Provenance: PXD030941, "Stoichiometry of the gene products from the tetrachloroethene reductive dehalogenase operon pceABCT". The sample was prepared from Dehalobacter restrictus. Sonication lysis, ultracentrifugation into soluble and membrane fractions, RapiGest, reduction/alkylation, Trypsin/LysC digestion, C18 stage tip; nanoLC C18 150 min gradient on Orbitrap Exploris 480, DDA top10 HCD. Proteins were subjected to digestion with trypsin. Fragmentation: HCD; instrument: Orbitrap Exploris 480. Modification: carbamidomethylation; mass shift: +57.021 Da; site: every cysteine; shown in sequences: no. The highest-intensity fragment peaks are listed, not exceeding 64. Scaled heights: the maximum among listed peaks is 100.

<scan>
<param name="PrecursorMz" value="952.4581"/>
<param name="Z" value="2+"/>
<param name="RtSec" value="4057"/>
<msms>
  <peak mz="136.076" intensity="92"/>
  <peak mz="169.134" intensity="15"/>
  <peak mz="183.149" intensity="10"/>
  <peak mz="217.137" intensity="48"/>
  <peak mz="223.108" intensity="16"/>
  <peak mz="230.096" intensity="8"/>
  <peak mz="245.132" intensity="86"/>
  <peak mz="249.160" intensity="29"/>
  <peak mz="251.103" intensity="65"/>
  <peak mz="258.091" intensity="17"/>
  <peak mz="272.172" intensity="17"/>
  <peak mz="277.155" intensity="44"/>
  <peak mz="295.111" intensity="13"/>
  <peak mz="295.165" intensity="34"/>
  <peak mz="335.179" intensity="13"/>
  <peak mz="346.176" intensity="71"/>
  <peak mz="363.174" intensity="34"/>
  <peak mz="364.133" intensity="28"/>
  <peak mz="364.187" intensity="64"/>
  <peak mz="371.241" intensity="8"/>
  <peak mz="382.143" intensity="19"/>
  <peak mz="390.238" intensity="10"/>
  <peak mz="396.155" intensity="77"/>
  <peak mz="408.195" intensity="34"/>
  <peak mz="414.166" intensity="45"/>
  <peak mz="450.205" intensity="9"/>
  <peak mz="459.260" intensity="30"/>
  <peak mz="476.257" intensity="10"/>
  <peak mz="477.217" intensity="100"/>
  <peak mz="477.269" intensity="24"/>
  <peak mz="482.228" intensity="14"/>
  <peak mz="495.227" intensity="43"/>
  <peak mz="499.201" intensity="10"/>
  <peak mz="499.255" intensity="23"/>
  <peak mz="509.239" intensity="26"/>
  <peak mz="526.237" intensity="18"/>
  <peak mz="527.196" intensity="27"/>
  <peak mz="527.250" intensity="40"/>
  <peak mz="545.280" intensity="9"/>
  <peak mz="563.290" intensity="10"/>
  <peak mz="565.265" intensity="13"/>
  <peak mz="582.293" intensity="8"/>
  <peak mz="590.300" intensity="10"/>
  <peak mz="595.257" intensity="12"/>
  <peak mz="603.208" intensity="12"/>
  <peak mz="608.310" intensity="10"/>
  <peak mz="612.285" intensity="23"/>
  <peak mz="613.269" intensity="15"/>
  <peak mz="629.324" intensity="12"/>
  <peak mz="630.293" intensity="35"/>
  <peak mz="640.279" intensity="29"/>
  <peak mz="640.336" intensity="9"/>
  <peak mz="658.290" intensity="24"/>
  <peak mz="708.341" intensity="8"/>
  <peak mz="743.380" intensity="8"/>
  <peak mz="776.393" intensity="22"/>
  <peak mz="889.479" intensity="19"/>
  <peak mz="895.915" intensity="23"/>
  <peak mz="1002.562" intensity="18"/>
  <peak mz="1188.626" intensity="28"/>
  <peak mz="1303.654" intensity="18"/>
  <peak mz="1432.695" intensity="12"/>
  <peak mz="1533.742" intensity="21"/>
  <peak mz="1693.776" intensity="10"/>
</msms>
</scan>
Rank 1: IPCTEDGELLFEEVPR 0.90
Modifications: only the fixed ones | Calculated monoisotopic mass: 1902.9033 Da | Precursor error: -0.9 ppm | Intensity explained: 13% | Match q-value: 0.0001 | Source protein: cysteine desulfurase (GQ588_13100, A0A857DJI3) | Protein's organism: Dehalobacter restrictus
Labelled peaks:
- y2, 272.172
- y3, 371.241
- y5, 629.324
- y6, 776.393
- y7, 889.479
- y8, 1002.562
- y10, 1188.626
- y11, 1303.654
- y12, 1432.695
- y13, 1533.742
- y14, 1693.776
- y15 2+, 895.915
- y12-NH3 2+, 708.341
- a2, 183.149